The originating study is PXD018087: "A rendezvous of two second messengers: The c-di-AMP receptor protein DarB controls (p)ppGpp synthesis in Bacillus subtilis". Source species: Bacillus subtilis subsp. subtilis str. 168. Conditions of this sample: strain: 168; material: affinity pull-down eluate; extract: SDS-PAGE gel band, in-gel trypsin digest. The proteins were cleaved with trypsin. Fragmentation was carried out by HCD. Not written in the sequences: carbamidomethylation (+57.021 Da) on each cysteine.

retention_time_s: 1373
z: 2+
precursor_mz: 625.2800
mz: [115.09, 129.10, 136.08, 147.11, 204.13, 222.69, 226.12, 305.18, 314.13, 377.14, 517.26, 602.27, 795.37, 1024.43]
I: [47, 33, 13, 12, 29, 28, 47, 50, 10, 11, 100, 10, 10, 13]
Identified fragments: 147.11 y1+ +K | 204.13 y2+ +G | 305.18 y3+ +T | 517.26 y5+ +PD | 795.37 y7+ +FM | 1024.43 y9+ +ND | 226.12 b2+ +PQ | 602.27 b5+ +NDF | 129.10 y1-H2O+ | 314.13 int PDT | 377.14 int NDF
Best match: PQNDFMPDTGK (0.99)
Mods: none
Chemical formula: C53H80N14O19S
Monoisotopic mass: 1248.5445 Da
Error: +0.8 ppm
Matched intensity: 79%
Backbone bonds with an ion: 7 of 10
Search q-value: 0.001
Protein match: Pyruvate carboxylase (pyc, Q9KWU4)
Species: Bacillus subtilis
Observed mass: 1248.545 Da
Cleavage: one end was not made by the enzyme